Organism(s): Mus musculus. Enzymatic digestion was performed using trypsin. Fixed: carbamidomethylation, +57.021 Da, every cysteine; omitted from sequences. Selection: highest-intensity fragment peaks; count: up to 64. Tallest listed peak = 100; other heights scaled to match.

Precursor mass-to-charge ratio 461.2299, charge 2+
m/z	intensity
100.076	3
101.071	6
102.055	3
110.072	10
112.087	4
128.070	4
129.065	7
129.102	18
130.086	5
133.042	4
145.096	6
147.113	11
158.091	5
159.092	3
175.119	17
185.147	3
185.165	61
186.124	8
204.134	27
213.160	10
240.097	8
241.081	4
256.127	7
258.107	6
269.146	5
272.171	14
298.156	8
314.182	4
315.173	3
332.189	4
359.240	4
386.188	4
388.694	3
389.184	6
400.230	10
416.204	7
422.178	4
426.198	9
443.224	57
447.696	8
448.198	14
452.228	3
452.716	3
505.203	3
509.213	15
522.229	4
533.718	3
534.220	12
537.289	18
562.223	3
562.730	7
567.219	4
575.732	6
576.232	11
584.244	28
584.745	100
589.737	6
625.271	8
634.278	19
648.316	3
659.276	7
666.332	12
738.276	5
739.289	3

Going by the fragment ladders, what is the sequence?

With m/z 461.2299 and charge 2+, the precursor has a neutral mass of 920.445 Da.

From the C-terminus, the y series, with water plus one proton (19.018) as its origin:
y1 175.119: +156.101 = R
y2 272.171: +97.052 = P
y3 400.230: +128.059 = Q
y4 537.289: +137.059 = H
y5 666.332: +129.043 = E
Taking the last y ion from MH+ leaves 255.12 = a stretch of undetermined residues

b ladder, read from the N-terminal end, beginning with a proton (1.007):
b1 128.070: +127.063 = V with the terminal +27.99
b2 256.127: +128.057 = Q
b4 522.229: +266.102 = maybe E + H; order not shown
Going from the last b ion to the whole peptide (MH+ minus water): 381.21 = a stretch of undetermined residues

[Formyl]-VQEHQPR matches; calculated mass 920.446 Da.

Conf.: fairly confident
Fragment annotation: 537.29: y4; 175.12: y1; 272.17: y2; 666.33: y5; 400.23: y3; 110.07: immonium H; 256.13: b2; 101.07: immonium Q; 389.18: y6-NH3++; 269.15: y4++; 158.09: y1-NH3; 112.09: immonium R-NH3; 128.07: b1; 522.23: b4; 505.20: b4-NH3; 100.08: a1; 452.72: p-NH3++; 102.06: immonium E; 388.69: y6-H2O++; 452.23: p-H2O++; 648.32: y5-H2O